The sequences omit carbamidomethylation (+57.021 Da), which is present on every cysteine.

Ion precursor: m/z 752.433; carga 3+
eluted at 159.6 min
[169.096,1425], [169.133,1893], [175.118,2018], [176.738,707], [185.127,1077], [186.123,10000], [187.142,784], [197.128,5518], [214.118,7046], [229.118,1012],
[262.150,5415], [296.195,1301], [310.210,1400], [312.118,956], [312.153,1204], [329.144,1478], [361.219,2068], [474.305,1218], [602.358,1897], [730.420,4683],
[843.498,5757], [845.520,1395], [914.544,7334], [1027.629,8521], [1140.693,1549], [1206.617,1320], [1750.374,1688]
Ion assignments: y1 = 175.118; y2 = 262.150; y3 = 361.219; y4 = 474.305; y5 = 602.358; y6 = 730.420; y7 = 843.498; y8 = 914.544; y9 = 1027.629; y10 = 1140.693; b2 = 214.118; b3 = 329.144; b3-NH3 = 312.118; a2 = 186.123; internal PV-CO = 169.133; internal LA = 185.127; internal PV = 197.128; internal PVL = 310.210; internal VDP = 312.153
Suggested sequence: NVDPVLATSFAILALQQLVSR
Probability: 99%
Alternative assignments: n/a
Modifications: none | Monoisotopic mass: 2254.2685 Da | Organism: Glycine max | Neutral mass: 2254.277 Da | Order not fixed by the main ion series: N1-V2, P4-A11

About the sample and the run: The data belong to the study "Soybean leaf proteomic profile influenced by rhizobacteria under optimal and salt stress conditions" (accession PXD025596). Organism of origin: Glycine max. Sample details: material: leaf; setting: growth chamber, vermiculite; time: 28 days after planting. Digest: trypsin. What were the spectra measured on? Q Exactive HF.